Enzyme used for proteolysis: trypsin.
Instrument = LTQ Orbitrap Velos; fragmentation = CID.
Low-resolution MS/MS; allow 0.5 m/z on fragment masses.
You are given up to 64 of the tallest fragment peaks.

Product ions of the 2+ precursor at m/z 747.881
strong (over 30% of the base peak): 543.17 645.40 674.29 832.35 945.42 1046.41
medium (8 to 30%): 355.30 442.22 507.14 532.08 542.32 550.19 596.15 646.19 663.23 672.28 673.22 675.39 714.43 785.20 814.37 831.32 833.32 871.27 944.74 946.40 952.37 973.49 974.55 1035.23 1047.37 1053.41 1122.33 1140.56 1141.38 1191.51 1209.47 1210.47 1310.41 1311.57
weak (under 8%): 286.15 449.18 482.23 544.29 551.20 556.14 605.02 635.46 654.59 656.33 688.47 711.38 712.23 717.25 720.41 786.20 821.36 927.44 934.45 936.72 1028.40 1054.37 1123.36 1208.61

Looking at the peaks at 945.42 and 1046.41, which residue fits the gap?
They sit 100.99 apart, and that matches threonine (T) (residue mass 101.05).

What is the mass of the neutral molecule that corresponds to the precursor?
With 1.00728 as the proton mass, (m/z − 1.00728) × 2 = 1493.747 Da.

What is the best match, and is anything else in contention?
  DAVYTLSAMTSGIR[+10.0083] (99%)

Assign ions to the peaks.
286.15	b3
355.30	y3
442.22	y4
449.18	b4
532.08	b5-H2O
543.17	y5
544.29	y5 13C
550.19	b5
656.33	y6-H2O
663.23	b6
674.29	y6
675.39	y6 13C
814.37	y8-H2O
821.36	b8
832.35	y8
833.32	y8 13C
927.44	y9-H2O
934.45	b9-H2O
945.42	y9
946.40	y9 13C
952.37	b9
1028.40	y10-H2O
1046.41	y10
1047.37	y10 13C
1053.41	b10
1054.37	b10 13C
1140.56	b11
1191.51	y11-H2O
1209.47	y11
1210.47	y11 13C
1310.41	b13

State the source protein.
TRIO and F-actin-binding protein (TRIOBP, Q9H2D6), residues 1862 to 1875.

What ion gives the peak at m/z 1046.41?
The identity of the m/z 1046.41 peak is y10: the last 10 residues (TLSAMTSGIR), charge 1+.

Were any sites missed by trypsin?
No missed sites.

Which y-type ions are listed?
y3, y4, y5, y6, y8, y9, y10 and y11.